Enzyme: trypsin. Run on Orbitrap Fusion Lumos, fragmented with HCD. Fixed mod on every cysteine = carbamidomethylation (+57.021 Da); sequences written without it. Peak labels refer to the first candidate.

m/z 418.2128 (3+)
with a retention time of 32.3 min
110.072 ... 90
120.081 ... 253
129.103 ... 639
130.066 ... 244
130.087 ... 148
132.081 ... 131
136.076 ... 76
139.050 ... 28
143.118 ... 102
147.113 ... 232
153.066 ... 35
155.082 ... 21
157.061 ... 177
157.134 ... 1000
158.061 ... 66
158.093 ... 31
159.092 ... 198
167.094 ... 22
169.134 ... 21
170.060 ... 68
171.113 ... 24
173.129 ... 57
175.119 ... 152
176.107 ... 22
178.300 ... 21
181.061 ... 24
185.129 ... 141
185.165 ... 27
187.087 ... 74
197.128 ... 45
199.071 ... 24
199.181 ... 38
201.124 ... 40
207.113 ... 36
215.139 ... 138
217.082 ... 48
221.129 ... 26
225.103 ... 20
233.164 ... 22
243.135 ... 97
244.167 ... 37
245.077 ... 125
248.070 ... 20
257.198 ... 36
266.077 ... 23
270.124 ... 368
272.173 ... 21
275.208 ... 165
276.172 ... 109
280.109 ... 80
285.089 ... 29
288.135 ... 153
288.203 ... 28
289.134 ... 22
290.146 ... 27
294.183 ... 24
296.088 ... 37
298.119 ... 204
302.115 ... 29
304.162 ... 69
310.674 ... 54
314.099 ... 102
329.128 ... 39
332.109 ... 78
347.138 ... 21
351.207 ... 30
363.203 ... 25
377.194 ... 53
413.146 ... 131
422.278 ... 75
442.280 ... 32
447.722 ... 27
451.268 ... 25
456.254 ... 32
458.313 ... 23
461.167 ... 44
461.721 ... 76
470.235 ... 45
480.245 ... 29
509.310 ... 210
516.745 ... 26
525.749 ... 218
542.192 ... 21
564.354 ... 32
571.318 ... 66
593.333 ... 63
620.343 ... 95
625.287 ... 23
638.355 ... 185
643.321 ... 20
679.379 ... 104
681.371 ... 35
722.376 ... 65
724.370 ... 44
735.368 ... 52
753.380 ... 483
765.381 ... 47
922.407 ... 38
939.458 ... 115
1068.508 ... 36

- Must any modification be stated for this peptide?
  Modifications to report: none.

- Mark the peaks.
  y1 +K = 147.113, y2 +K = 275.208, y3 +F = 422.278, y4 +S = 509.310, y5 +E = 638.355, y6 +D = 753.380, y6 2+ = 377.194, y7 +W = 939.458, y7 2+ = 470.235, y8 +E = 1068.508, b2 +AI = 185.129, y1-H2O = 129.103, y1-NH3 = 130.087, y2-H2O = 257.198, y5-H2O = 620.343, y5-H2O 2+ = 310.674, y6-H2O = 735.368, y7-NH3 2+ = 461.721, y8-H2O 2+ = 525.749, a2 = 157.134, int(ES-H2O) = 199.071, int(IE-CO) = 215.139, int(ES) = 217.082, int(IE) = 243.135, int(DE) = 245.077, int(FK) = 276.172, int(WD) = 302.115, int(DES-H2O) = 314.099, int(DES) = 332.109, int(SFK) = 363.203, imm F = 120.081, imm W = 159.092

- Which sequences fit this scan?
  AIEWDESFKK (0.99)

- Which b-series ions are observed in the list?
  b2.

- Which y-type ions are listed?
  y1, y2, y3, y4, y5, y6, y7 and y8.